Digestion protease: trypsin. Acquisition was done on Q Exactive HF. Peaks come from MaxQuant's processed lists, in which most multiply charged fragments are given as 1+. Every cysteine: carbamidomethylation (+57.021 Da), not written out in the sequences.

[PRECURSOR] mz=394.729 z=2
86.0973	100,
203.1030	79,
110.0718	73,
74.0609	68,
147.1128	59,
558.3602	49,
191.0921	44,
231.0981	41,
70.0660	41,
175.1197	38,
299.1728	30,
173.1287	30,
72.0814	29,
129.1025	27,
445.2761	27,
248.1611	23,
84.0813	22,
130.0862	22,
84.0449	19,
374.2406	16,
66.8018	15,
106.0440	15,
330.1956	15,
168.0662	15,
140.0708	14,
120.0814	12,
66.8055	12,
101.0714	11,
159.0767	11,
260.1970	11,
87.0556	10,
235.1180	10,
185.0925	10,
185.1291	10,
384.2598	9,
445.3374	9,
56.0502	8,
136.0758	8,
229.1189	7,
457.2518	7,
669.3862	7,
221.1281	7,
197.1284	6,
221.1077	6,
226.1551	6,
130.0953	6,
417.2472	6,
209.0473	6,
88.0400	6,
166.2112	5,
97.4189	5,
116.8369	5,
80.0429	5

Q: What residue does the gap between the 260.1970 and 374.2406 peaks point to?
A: The gap equals 114.0436 and corresponds to asparagine (N), which has a residue mass of 114.0429.

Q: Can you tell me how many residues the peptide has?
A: Residues: 7.

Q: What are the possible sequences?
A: TELANIK (near certain, 98%)

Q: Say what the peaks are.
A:
mz,ion
74.0609,a1
84.0449,imm(E-18)
84.0813,imm(K-17)
86.0973,imm(L/I)
87.0556,imm(N)
129.1025,y1-18
130.0862,y1-17
147.1128,y1
185.1291,int LA
203.1030,a2
231.0981,b2
260.1970,y2
299.1728,int LAN
374.2406,y3
445.2761,y4
558.3602,y5
669.3862,y6-18

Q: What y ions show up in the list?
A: y1, y2, y3, y4 and y5.

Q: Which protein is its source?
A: Polyketide cyclase (SRIMR7_02440, A0ABY3YTB5), residues 139 to 145.

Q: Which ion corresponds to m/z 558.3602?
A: Peak m/z 558.3602 -> y5: the last 5 residues (LANIK), charge 1+.